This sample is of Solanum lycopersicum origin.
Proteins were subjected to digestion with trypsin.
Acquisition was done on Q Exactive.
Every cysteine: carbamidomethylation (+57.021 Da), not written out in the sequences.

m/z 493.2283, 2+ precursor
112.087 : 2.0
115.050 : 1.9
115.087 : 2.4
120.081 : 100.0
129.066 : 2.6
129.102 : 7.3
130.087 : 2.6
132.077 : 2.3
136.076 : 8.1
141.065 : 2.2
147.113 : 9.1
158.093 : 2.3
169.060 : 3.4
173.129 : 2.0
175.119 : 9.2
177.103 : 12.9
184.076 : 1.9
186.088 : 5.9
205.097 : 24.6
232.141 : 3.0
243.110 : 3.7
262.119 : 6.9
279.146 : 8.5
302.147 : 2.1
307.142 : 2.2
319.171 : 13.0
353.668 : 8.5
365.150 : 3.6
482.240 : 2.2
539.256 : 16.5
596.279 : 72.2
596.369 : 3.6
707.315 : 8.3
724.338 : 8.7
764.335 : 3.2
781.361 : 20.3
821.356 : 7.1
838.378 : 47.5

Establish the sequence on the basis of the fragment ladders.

The precursor is at m/z 493.2283, its charge is 2+, and its neutral mass is 984.442 Da.

y-ion series, C-terminus onward, starting at 19.018 (water plus a proton):
y1 175.119: +156.101 = R
y2 232.141: +57.022 = G
y3 319.171: +87.030 = S
y4 482.240: +163.069 = Y
y5 539.256: +57.016 = G
y6 596.279: +57.023 = G
y7 724.338: +128.059 = Q
y8 781.361: +57.023 = G
y9 838.378: +57.017 = G
Gap between the last y ion and the whole peptide (MH+): 147.07 = F

b series, read from the N-terminus, beginning at a proton (1.007):
b2 205.097: +204.090 = possibly F + G (order not shown)
b3 262.119: +57.022 = G

The sequence assigned to this spectrum is FGGQGGYSGR, and its computed mass is 984.441 Da.

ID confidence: 99%
Annotation:
  175.119 y1
  232.141 y2
  319.171 y3
  482.240 y4
  539.256 y5
  596.279 y6
  724.338 y7
  781.361 y8
  838.378 y9
  205.097 b2
  262.119 b3
  158.093 y1-NH3
  302.147 y3-NH3
  707.315 y7-NH3
  353.668 y7-H2O^2
  764.335 y8-NH3
  821.356 y9-NH3
  177.103 a2
  115.050 int. GG
  186.088 int. GQ
  243.110 int. GGQ
  112.087 Imm-R-NH3
  120.081 Imm-F
  136.076 Imm-Y